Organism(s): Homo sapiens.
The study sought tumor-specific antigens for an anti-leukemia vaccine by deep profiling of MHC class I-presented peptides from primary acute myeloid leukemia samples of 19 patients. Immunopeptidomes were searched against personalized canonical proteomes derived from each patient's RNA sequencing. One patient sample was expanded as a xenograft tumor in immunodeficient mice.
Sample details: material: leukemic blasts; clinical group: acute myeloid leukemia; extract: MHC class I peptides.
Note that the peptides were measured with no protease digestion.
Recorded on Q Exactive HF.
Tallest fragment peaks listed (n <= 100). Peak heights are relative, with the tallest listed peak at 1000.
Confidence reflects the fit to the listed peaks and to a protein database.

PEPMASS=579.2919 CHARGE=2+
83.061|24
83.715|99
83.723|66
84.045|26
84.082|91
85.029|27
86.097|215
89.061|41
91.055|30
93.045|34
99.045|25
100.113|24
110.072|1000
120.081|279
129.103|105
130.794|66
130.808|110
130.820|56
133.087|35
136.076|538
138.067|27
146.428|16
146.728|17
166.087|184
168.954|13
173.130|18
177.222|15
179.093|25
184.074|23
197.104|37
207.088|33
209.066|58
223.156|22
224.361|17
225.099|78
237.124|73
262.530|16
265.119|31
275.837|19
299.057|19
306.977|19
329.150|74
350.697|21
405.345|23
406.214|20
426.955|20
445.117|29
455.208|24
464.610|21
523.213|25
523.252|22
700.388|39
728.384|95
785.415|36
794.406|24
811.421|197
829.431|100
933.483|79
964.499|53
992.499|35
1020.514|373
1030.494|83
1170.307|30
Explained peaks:
Imm-H: 110.072
Imm-Y: 136.076
y8: 1020.514
Imm-F: 120.081
b7-H2O: 811.421
y1: 166.087
b7: 829.431
b6: 728.384
y7: 933.483
b2: 225.099
y2: 329.150
TY-CO internal: 237.124
a8: 964.499
a6: 700.388
a2: 197.104
b8: 992.499
b2-H2O: 207.088
TY internal: 265.119
b7-H2O^2: 406.214
Ranked matches: {"HSTRFVTYF": "99%"}
PTMs: none
Molecular formula: C55H76N14O14
Theoretical neutral mass: 1156.5665 Da
Bonds covered: 5 of 8
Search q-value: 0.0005
Taxon: Homo sapiens
Order taken from the database: T3-V6